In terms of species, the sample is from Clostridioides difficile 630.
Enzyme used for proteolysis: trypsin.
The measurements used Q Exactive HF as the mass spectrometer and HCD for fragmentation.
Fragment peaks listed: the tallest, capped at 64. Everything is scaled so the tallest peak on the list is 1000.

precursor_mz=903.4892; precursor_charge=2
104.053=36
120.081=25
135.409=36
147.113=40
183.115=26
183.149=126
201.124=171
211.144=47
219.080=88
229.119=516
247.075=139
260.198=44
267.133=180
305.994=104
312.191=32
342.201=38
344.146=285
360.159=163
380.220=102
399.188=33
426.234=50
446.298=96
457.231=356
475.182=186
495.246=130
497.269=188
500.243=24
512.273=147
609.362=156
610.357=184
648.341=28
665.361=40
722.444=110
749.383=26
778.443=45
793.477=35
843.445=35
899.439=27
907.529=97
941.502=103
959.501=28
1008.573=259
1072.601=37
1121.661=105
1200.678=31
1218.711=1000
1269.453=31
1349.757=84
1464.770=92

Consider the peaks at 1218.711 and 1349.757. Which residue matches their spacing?
The gap is 131.046, which matches methionine (M), residue mass 131.040.

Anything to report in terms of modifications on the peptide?
Nope.

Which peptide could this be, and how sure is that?
LDIDMPITNAIYSVIK
Match confidence: 99%

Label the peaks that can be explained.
[(104.053, "immonium M"), (147.113, "y1"), (183.149, "internal PI-CO"), (201.124, "a2"), (211.144, "internal PI"), (219.080, "internal DM-CO"), (229.119, "b2"), (247.075, "internal DM"), (260.198, "y2"), (312.191, "internal PIT"), (342.201, "b3"), (344.146, "internal DID"), (360.159, "internal IDM"), (426.234, "internal PITN"), (446.298, "y4"), (457.231, "b4"), (497.269, "internal PITNA"), (609.362, "y5"), (610.357, "internal PITNAI"), (722.444, "y6"), (793.477, "y7"), (907.529, "y8"), (1008.573, "y9"), (1121.661, "y10"), (1218.711, "y11"), (1349.757, "y12"), (1464.770, "y13")]

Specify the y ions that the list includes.
y1, y2, y4, y5, y6, y7, y8, y9, y10, y11, y12 and y13.